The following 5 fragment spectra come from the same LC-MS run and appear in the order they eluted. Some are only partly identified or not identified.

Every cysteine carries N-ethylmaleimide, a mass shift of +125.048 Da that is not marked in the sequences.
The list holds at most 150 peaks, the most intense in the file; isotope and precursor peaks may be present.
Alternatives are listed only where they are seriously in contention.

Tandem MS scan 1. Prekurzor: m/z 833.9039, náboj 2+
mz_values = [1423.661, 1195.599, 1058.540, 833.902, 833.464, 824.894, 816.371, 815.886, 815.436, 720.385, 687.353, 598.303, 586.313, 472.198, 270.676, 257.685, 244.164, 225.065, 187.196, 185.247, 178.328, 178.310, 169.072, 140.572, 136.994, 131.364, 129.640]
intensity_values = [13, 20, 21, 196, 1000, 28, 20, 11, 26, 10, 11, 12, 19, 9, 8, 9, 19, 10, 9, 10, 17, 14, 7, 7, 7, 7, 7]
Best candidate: PSTADHSLANSPASSPK (prob. 90%)
Formula: C69H111N21O27 | Calculated monoisotopic mass: 1665.7958 Da
Fragment assignments: [(244.164, "y(2)"), (586.313, "y(6)"), (1058.540, "y(11)"), (1195.599, "y(12)"), (598.303, "y(12)²⁺"), (472.198, "b(5)"), (824.894, "parent-H2O²⁺"), (833.902, "parent²⁺")]

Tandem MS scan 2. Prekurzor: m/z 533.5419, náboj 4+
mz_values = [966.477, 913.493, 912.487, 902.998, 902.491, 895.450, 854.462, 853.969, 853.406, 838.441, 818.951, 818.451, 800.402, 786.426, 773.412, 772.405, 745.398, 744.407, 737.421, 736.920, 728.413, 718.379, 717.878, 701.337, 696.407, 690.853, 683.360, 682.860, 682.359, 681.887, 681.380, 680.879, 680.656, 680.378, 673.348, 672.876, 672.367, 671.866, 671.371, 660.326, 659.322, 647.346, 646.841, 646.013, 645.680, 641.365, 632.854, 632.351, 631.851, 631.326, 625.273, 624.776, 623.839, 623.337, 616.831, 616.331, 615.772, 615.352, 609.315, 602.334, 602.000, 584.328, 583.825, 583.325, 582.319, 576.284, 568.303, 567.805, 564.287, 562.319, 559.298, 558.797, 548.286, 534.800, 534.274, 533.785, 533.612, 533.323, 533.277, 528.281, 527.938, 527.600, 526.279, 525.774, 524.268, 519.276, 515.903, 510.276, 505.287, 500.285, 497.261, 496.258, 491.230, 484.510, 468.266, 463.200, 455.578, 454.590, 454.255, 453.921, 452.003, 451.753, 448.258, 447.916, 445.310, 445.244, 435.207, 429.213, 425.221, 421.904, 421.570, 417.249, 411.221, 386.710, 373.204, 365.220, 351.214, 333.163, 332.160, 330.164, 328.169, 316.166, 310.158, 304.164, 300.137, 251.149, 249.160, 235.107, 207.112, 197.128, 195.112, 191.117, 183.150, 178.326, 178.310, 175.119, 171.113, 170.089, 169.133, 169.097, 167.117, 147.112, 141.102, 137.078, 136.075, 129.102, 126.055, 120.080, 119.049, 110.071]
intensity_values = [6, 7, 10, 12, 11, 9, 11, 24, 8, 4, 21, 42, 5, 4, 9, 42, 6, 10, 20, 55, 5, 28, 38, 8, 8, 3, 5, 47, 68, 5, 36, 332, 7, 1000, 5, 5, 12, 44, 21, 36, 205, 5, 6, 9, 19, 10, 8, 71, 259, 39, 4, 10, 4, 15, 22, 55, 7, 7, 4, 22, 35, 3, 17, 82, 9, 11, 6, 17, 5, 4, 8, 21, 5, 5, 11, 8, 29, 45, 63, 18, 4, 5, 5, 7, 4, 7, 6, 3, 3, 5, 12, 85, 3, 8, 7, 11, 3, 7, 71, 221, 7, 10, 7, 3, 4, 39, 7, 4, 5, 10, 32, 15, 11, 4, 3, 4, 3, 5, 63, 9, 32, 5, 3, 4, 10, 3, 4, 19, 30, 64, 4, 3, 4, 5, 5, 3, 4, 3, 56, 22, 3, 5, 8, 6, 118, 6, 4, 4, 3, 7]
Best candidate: PVMPAYLPPPRPAENTRPK (prob. 99%)
Formula: C97H155N27O25S | Calculated monoisotopic mass: 2130.1408 Da
Fragment assignments: [(147.112, "y(1)"), (615.352, "y(5)"), (744.407, "y(6)"), (912.487, "y(8)"), (583.325, "y(10)²⁺"), (631.851, "y(11)²⁺"), (421.570, "y(11)³⁺"), (680.378, "y(12)²⁺"), (453.921, "y(12)³⁺"), (736.920, "y(13)²⁺"), (818.451, "y(14)²⁺"), (853.969, "y(15)²⁺"), (902.491, "y(16)²⁺"), (602.000, "y(16)³⁺"), (451.753, "y(16)⁴⁺"), (645.680, "y(17)³⁺"), (484.510, "y(17)⁴⁺"), (197.128, "b(2)"), (328.169, "b(3)"), (425.221, "b(4)"), (496.258, "b(5)"), (659.322, "b(6)"), (772.405, "b(7)"), (129.102, "y(1)-H2O"), (623.337, "y(11)-NH3²⁺"), (671.371, "y(12)-H2O²⁺"), (671.866, "y(12)-NH3²⁺"), (728.413, "y(13)-NH3²⁺"), (310.158, "b(3)-H2O"), (169.133, "a(2)"), (468.266, "a(5)"), (631.326, "a(6)"), (141.102, "int. PA-CO"), (167.117, "int. PP-CO"), (169.097, "int. PA"), (195.112, "int. PP"), (207.112, "int. AY-CO"), (235.107, "int. AY"), (300.137, "int. MPA"), (332.160, "int. PAY"), (351.214, "int. PPR"), (445.244, "int. PAYL"), (463.200, "int. MPAY"), (136.075, "Y immonium"), (137.078, "Y immonium iso1"), (333.163, "int. PAY iso1"), (421.904, "y(11)³⁺ iso1"), (452.003, "y(16)⁴⁺ iso1"), (454.255, "y(12)³⁺ iso1"), (454.590, "y(12)³⁺ iso2"), (497.261, "b(5) iso1"), (583.825, "y(10)²⁺ iso1"), (584.328, "y(10)²⁺ iso2"), (602.334, "y(16)³⁺ iso1"), (623.839, "y(11)-NH3²⁺ iso1"), (632.351, "y(11)²⁺ iso1"), (632.854, "y(11)²⁺ iso2"), (646.013, "y(17)³⁺ iso1"), (660.326, "b(6) iso1"), (672.367, "y(12)-NH3²⁺ iso1"), (680.879, "y(12)²⁺ iso1"), (681.380, "y(12)²⁺ iso2"), (681.887, "y(12)²⁺ iso3"), (737.421, "y(13)²⁺ iso1"), (773.412, "b(7) iso1"), (818.951, "y(14)²⁺ iso1"), (902.998, "y(16)²⁺ iso1"), (913.493, "y(8) iso1")]

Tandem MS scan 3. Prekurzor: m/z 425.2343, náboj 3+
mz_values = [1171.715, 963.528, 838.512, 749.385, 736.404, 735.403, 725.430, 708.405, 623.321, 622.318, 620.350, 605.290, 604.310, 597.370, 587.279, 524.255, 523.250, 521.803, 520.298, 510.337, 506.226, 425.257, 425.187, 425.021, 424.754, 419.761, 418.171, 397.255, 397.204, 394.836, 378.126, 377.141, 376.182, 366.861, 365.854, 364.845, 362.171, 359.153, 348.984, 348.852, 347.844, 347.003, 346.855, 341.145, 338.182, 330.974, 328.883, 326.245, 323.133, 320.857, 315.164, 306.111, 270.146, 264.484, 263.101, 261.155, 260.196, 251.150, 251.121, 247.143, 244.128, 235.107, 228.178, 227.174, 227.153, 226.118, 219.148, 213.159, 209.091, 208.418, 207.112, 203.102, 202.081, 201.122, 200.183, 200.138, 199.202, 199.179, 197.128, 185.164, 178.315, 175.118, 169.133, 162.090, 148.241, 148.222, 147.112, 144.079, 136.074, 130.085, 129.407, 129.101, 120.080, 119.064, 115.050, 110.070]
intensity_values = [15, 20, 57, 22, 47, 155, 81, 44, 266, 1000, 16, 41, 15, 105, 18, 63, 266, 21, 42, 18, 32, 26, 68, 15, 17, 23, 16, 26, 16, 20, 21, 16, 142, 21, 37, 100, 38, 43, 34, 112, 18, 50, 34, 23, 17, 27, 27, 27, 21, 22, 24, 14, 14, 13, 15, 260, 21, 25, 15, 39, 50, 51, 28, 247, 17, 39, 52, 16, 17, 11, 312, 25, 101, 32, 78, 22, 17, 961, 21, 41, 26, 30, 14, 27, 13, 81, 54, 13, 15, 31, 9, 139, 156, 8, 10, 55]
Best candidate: SFSNIQSLHLK (prob. 99%)
Formula: C57H92N16O17 | Calculated monoisotopic mass: 1272.6826 Da
Fragment assignments: [(147.112, "y(1)"), (260.196, "y(2)"), (397.255, "y(3)"), (510.337, "y(4)"), (597.370, "y(5)"), (725.430, "y(6)"), (838.512, "y(7)"), (419.761, "y(7)²⁺"), (520.298, "y(9)²⁺"), (235.107, "b(2)"), (129.101, "y(1)-H2O"), (130.085, "y(1)-NH3"), (708.405, "y(6)-NH3"), (418.171, "b(4)-H2O"), (207.112, "a(2)"), (110.070, "H immonium"), (120.080, "F immonium")]

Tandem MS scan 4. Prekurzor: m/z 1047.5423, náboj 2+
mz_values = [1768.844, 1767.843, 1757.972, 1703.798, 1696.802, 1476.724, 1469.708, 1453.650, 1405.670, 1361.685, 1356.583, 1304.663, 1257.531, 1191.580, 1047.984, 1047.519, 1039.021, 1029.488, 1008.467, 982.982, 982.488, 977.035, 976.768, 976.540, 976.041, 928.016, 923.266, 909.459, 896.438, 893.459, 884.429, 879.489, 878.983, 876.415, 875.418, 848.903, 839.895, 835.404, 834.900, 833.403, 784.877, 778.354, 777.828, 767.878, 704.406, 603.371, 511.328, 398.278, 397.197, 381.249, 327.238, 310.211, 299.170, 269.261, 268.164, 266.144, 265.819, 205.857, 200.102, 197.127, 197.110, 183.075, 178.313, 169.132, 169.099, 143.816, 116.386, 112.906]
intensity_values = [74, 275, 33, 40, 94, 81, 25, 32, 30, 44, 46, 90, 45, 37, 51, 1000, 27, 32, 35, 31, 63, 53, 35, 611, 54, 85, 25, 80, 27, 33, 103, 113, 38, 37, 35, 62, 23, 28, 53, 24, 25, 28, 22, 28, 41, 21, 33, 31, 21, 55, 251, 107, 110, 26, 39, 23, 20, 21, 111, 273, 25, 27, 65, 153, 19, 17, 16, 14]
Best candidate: AQVIVM(ox)NHPGQIGNGYAPVL (prob. 70%); else AQVIVMNH(ox)PGQIGNGYAPVL (prob. 5%); else AQVIVMNHP(ox)GQIGNGYAPVL (prob. 5%)
The doubt is over which residue is modified.
Fragment assignments for the leading candidate: [(200.102, "b(2)"), (299.170, "b(3)"), (511.328, "b(5)"), (909.459, "b(8)"), (1191.580, "b(11)"), (1304.663, "b(12)"), (1361.685, "b(13)"), (310.211, "y(3)-H2O"), (381.249, "y(4)-H2O"), (833.403, "y(16)-NH3²⁺"), (183.075, "b(2)-NH3"), (839.895, "b(16)-NH3²⁺"), (875.418, "b(17)-NH3²⁺"), (1039.021, "parent-NH3²⁺")]

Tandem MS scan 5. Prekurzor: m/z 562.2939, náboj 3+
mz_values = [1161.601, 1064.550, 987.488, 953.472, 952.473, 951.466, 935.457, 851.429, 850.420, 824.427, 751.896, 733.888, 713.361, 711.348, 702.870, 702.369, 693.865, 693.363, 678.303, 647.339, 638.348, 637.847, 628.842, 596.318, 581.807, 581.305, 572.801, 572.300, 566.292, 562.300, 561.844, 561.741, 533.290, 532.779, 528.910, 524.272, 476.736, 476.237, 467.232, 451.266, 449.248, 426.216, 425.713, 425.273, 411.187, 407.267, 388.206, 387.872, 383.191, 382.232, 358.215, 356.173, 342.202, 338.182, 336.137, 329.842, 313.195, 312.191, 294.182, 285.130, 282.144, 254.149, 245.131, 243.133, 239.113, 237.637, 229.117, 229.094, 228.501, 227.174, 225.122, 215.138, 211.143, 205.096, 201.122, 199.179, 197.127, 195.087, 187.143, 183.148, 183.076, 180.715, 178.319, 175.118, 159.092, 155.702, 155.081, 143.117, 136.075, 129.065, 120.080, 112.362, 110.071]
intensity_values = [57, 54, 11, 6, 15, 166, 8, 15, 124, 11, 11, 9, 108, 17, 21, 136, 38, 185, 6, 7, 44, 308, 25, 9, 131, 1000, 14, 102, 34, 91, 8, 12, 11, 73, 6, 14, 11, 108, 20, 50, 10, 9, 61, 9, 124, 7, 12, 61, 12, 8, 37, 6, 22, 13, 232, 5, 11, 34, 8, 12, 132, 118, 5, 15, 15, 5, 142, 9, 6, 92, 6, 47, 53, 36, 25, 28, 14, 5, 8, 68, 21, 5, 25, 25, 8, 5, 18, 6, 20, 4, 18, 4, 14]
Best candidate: (pyro)-EAVELPLTHFDLYR (prob. 75%)
Fragment assignments: [(175.118, "y(1)"), (338.182, "y(2)"), (451.266, "y(3)"), (566.292, "y(4)"), (713.361, "y(5)"), (850.420, "y(6)"), (425.713, "y(6)²⁺"), (951.466, "y(7)"), (476.237, "y(7)²⁺"), (1064.550, "y(8)"), (532.779, "y(8)²⁺"), (1161.601, "y(9)"), (581.305, "y(9)²⁺"), (637.847, "y(10)²⁺"), (702.369, "y(11)²⁺"), (751.896, "y(12)²⁺"), (183.076, "b(2)"), (282.144, "b(3)"), (411.187, "b(4)"), (524.272, "b(5)"), (467.232, "y(7)-H2O²⁺"), (572.300, "y(9)-H2O²⁺"), (628.842, "y(10)-H2O²⁺"), (693.363, "y(11)-H2O²⁺"), (155.081, "a(2)"), (254.149, "a(3)"), (383.191, "a(4)"), (183.148, "int. LP-CO"), (187.143, "int. LT-CO"), (197.127, "int. LT-H2O"), (201.122, "int. VE-CO"), (211.143, "int. LP"), (215.138, "int. LT"), (225.122, "int. EL-H2O"), (229.117, "int. VE"), (239.113, "int. TH"), (243.133, "int. EL"), (294.182, "int. PLT-H2O"), (312.191, "int. PLT"), (342.202, "int. VEL"), (425.273, "int. LPLT"), (449.248, "int. PLTH"), (596.318, "int. PLTHF"), (711.348, "int. PLTHFD"), (110.071, "H immonium"), (120.080, "F immonium"), (136.075, "Y immonium"), (313.195, "int. PLT iso1"), (426.216, "y(6)²⁺ iso1"), (476.736, "y(7)²⁺ iso1"), (572.801, "y(9)-H2O²⁺ iso1"), (581.807, "y(9)²⁺ iso1"), (638.348, "y(10)²⁺ iso1"), (693.865, "y(11)-H2O²⁺ iso1"), (702.870, "y(11)²⁺ iso1"), (851.429, "y(6) iso1"), (952.473, "y(7) iso1"), (953.472, "y(7) iso2")]

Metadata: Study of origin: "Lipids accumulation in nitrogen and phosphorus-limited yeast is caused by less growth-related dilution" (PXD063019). Organisms in this study: Yarrowia lipolytica and Rhodotorula toruloides. Enzymatic digestion was performed using trypsin. Fragmentation used: HCD.